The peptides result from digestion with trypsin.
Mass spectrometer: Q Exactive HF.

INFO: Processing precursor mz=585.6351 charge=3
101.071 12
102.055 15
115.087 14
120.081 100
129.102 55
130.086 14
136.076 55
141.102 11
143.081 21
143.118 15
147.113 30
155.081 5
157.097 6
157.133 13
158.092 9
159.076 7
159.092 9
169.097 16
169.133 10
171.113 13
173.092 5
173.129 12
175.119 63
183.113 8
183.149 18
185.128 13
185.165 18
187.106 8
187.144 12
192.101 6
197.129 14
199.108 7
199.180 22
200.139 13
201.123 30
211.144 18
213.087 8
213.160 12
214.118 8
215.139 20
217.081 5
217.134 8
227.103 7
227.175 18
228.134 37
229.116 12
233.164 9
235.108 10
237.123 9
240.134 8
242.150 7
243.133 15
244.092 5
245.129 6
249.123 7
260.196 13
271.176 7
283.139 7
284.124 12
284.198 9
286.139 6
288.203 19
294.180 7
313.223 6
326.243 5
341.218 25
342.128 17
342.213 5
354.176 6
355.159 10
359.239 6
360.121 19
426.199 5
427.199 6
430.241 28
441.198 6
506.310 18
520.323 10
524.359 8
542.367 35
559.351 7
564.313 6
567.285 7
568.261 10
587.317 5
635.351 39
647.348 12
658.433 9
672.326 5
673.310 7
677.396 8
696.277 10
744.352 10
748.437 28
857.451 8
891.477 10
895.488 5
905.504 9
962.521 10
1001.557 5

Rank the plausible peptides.
#1 AAAPANAPEDVIEFAIR (good)

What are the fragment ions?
{"immonium E": 102.06, "a2": 115.09, "immonium F": 120.08, "b2": 143.08, "y1-NH3": 158.09, "y1": 175.12, "b3": 214.12, "internal AAP": 240.13, "y2-NH3": 271.18, "internal PAN": 283.14, "y2": 288.20, "internal PED": 342.13, "y3-NH3": 342.21, "internal APAN": 354.18, "y3": 359.24, "internal PEDV": 441.20, "y4": 506.31, "b7": 567.29, "y5": 635.35, "y6": 748.44, "y8": 962.52}

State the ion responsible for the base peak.
The ion immonium F accounts for m/z 120.081: the immonium ion of phenylalanine.

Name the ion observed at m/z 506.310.
The m/z 506.310 peak is y4, meaning the last 4 residues (FAIR), charge 1+.

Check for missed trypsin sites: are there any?
No, none.

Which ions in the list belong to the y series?
y1, y2, y3, y4, y5, y6 and y8.